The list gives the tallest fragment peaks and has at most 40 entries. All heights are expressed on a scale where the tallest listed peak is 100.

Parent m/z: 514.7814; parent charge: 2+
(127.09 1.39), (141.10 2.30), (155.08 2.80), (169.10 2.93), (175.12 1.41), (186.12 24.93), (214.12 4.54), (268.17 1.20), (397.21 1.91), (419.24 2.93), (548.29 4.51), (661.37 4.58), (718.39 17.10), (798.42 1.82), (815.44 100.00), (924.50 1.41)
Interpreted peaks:
| m/z | ion |
|---|---|
| 175.12 | y1 |
| 419.24 | y3 |
| 548.29 | y4 |
| 661.37 | y5 |
| 718.39 | y6 |
| 815.44 | y7 |
| 214.12 | b2 |
| 798.42 | y7-NH3 |
| 186.12 | a2 |
| 127.09 | int(PG-CO) |
| 155.08 | int(PG) |
| 268.17 | int(PGL) |
| 397.21 | int(PGLE) |
Assignment: NVPGLEIMR, 0.99
Molecular formula: C44H77N13O13S | Theoretical neutral mass: 1027.5485 Da | Error: -0.2 ppm | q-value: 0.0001 | Taxon: Trichoplusia ni | Observed mass: 1027.548 Da | Stretches of unproven order: N1-V2, I7-M8

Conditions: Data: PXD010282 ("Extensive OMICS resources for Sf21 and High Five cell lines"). Organisms in this study: Spodoptera frugiperda and Trichoplusia ni. Conditions of this sample: strain: High Five; material: cells; extract: tryptic peptides, high pH reversed-phase prefractionated; method: MaxQuant Andromeda peak list, HCD FTMS. The digestion used trypsin. Processing: isotope clusters collapsed and converted to charge 1; other peaks left as measured.